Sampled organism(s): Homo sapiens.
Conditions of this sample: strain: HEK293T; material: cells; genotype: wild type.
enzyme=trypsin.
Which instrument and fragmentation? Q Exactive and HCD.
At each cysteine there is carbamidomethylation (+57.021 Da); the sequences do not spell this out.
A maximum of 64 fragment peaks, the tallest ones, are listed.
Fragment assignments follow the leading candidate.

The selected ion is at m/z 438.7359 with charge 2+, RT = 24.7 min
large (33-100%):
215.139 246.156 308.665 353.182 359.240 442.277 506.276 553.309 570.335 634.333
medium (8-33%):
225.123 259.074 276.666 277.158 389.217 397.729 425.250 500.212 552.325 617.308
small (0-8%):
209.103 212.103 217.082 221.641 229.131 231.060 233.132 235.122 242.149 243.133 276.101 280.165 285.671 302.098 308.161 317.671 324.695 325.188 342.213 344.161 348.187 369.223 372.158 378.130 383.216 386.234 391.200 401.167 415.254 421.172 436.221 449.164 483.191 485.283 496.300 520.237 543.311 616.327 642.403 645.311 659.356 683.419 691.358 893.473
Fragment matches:
246.156,y2+ +AR
359.240,y3+ +L
506.276,y4+ +M(+15.99)
634.333,y5+ +Q
317.671,y5++
243.133,b2+ +EI
229.131,y2-NH3+
342.213,y3-NH3+
442.277,y4-CH4SO+
570.335,y5-CH4SO+
617.308,y5-NH3+
285.671,y5-CH4SO++
683.419,y6-CH4SO+
225.123,b2-H2O+
353.182,b3-H2O+
500.212,b4-H2O+
215.139,a2+
242.149,int(IQ)
276.101,int(QM(+15.99))
Top hit: EIQM(+15.99)LAR 0.99
PTMs: oxidation on M4
Chemical formula: C36H65N11O12S
Calculated mass: 875.4535 Da
Precursor mass error: +4.3 ppm
Backbone bonds with an ion: 4 of 6
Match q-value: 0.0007